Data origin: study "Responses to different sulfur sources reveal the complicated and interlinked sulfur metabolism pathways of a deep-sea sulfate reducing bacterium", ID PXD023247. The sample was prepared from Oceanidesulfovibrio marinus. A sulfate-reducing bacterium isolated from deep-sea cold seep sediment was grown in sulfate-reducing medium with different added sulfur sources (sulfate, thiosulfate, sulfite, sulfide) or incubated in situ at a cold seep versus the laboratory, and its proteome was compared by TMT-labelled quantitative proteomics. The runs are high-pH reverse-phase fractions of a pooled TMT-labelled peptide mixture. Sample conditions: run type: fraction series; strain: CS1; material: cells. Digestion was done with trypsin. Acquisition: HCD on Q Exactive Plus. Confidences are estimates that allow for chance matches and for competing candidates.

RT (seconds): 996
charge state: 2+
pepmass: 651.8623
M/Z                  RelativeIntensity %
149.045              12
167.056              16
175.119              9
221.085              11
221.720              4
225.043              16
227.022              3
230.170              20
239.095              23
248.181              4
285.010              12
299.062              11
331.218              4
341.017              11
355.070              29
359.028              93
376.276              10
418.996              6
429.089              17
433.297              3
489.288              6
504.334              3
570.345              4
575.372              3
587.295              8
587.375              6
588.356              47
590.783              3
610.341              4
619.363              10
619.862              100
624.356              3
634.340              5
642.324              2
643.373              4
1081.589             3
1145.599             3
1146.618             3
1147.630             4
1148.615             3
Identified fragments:
376.276: y1
433.297: y2
504.334: y3
575.372: y4
331.218: b1
619.862: p-CH4SO++
230.170: intact tag
Best candidate: [+229.1629]-TSM[+15.9949]YAAGK[+229.1629] (90%)
Chemical formula: C51[13C]8H97N11[15N]2O17S
Calculated mass: 1301.7055 Da
Mass error: +3.5 ppm
Explained intensity: 26%